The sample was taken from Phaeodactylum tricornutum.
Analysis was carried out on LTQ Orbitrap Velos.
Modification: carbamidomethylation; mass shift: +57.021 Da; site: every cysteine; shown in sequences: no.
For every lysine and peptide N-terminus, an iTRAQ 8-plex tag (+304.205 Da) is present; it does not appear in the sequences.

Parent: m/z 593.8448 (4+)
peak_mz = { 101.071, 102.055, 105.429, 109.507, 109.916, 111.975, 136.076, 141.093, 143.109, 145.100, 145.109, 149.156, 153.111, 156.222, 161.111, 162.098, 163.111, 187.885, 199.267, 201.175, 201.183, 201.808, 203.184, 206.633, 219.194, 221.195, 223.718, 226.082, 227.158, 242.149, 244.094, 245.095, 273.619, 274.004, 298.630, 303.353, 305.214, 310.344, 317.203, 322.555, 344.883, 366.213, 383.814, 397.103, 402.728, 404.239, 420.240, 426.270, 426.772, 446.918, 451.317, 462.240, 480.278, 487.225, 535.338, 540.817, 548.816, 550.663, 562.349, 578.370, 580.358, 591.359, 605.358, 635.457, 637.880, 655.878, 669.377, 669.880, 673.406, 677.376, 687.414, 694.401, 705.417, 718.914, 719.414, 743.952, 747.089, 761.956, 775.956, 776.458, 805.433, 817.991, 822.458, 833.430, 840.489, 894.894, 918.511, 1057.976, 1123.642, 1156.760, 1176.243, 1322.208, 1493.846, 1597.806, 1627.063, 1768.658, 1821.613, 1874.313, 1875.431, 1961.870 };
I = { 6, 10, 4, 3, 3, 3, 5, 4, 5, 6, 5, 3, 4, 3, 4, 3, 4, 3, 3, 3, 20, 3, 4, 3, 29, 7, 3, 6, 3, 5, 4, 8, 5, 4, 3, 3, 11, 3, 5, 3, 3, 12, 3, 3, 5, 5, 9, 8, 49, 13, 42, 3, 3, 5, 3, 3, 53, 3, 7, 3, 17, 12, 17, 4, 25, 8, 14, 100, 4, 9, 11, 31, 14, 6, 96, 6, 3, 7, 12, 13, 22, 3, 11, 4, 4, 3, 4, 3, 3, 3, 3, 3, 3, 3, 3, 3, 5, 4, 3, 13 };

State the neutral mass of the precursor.
2371.350 Da, which is the difference m/z − 1.00728 multiplied by 4.

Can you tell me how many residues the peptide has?
12 residues in total.

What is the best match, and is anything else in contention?
* DKPM(ox)IEVIQNEK [probable]
* DKP(ox)MIEVIQNEK [unlikely]
These differ only in where the modification sits.

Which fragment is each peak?
669.880 is b6++, 719.414 is b7++, 548.816 is b4++, 426.772 is b2++, 451.317 is y1, 694.401 is y3, 805.433 is y4-NH3, 580.358 is y2, 605.358 is b5++, 776.458 is b8++ isotope, 775.956 is b8++, 822.458 is y4, 305.214 is tag ion, 102.055 is immonium E, 420.240 is b1, 677.376 is y3-NH3, 245.095 is PM(ox) internal, 562.349 is y2-H2O, 226.082 is NE-H2O internal, 101.071 is immonium Q, 402.728 is y4-H2O++, 487.225 is PM(ox)IE internal, 242.149 is IQ internal, 244.094 is NE internal, 918.511 is y5-NH3